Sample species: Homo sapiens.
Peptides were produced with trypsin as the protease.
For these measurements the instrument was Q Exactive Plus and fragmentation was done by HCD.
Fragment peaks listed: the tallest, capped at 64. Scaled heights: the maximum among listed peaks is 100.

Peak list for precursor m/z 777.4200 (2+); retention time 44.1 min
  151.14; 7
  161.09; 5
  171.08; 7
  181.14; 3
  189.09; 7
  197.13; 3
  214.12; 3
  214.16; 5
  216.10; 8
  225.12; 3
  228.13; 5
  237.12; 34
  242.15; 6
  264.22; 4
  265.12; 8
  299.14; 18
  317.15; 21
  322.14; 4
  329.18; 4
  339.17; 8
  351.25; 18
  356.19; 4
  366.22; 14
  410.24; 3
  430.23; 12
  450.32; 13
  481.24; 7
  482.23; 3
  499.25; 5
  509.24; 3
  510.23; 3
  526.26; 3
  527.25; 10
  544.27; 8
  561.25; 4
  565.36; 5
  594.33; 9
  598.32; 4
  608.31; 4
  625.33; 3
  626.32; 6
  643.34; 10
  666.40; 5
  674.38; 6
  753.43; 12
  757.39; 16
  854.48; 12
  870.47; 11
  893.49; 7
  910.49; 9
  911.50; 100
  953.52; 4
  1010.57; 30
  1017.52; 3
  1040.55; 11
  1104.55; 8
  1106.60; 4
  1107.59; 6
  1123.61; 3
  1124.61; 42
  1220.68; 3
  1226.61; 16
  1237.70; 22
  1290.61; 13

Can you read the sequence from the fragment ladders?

Given a precursor m/z of 777.4200 and a charge of 2+, the neutral mass equals 1552.825 Da.

Reading from the C-terminal end, the y series starts at water plus a proton (19.018):
y1 151.14: +132.12 = K(+4.03)
y2 264.22: +113.08 = L/I
y3 351.25: +87.03 = S
y4 450.32: +99.07 = V
y6 666.40: +216.08 = possibly C + L/I, or D + T, or E + S (order not shown)
y7 753.43: +87.03 = S
y8 854.48: +101.05 = T
y9 911.50: +57.02 = G
y10 1010.57: +99.07 = V
y11 1124.61: +114.04 = N
y12 1237.70: +113.09 = L/I
From the end of the y ladder to the whole peptide (MH+): 316.13 = a gap of unknown composition

b ions read from the N-terminal end; the starting point is a proton (1.007):
b2 189.09: +188.08 = possibly S + T (order not shown)
b3 317.15: +128.06 = Q
b4 430.23: +113.08 = L/I
b5 544.27: +114.04 = N
b6 643.34: +99.07 = V
b(n) 1290.61: +647.27 = a gap of unknown composition
From the end of the b ladder to the whole peptide (MH+, less water): 245.21 = a gap of unknown composition

Sequence with mass gaps: <gap 188.08>QLNVGTS<gap 216.08>VSLK(+4.03). I and L are not distinguished.

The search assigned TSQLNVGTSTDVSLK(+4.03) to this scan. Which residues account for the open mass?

188.08: TS, 188.080 by calculation
216.08: TD, 216.075 by calculation
Its calculated mass is 1552.825 Da, and the precursor gives 1552.825.

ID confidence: 0.99
Fragment ions: y1+ = 151.14, a2+ = 161.09, b2-H2O+ = 171.08, b2+ = 189.09, int NV = 214.12, int QL-CO = 214.16, int SQ = 216.10, int LN = 228.13, int QL = 242.15, y2+ = 264.22, b3-H2O+ = 299.14, b3+ = 317.15, int SQL = 329.18, y3+ = 351.25, int QLN = 356.19, b4+ = 430.23, y4+ = 450.32, b5-H2O+ = 526.26, b5-NH3+ = 527.25, b5+ = 544.27, b6-H2O+ = 625.33, b6-NH3+ = 626.32, b6+ = 643.34, y6+ = 666.40, y13-H2O++ = 674.38, y7+ = 753.43, y8+ = 854.48, y9-H2O+ = 893.49, y9+ = 911.50, y10+ = 1010.57, y11-H2O+ = 1106.60, y11-NH3+ = 1107.59, y11+ = 1124.61, y12-NH3+ = 1220.68, y12+ = 1237.70, b13+ = 1290.61